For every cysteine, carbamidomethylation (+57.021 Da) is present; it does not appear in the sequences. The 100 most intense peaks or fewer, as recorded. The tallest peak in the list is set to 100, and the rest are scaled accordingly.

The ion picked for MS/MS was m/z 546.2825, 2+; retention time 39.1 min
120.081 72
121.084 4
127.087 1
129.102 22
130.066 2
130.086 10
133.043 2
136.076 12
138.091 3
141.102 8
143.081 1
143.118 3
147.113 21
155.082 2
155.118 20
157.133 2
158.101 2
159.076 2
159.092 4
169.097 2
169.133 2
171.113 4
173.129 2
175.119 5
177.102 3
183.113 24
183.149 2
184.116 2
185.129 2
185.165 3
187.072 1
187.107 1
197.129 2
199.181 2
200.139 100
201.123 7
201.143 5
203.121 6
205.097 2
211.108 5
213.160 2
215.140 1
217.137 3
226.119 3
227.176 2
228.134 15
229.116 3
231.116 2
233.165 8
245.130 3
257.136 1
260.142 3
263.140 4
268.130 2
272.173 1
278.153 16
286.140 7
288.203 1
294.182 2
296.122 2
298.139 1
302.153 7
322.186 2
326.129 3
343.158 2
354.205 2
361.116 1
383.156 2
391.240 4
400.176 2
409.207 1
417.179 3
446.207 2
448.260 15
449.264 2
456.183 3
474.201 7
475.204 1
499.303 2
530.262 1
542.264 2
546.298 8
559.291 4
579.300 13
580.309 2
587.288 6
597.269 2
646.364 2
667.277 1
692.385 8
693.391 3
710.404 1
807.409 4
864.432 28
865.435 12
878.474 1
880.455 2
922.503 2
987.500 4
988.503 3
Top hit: NLGDIMGLMK (99%)
Mods: none; Share of listed intensity explained: 51%; Neutral mass: 1090.550 Da
Explained peaks: y1-18 129.102, y1-17 130.086, int. LG-28 143.118, y1 147.113, int. LG 171.113, a2 200.139, a2 isotope 201.143, b2-17 211.108, int. IM-28 217.137, b2 228.134, int. IM 245.130, y2-18 260.142, b3-17 268.130, y2 278.153, int. LGD 286.140, int. IMG 302.153, b4-17 383.156, y3 391.240, int. GDIM 417.179, y4 448.260, y4 isotope 449.264, y5 579.300, y6 692.385, y6 isotope 693.391, y7 807.409, y8 864.432, y8 isotope 865.435

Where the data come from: Proteins were cut into peptides with trypsin. Instrument and fragmentation method: Q Exactive HF, HCD.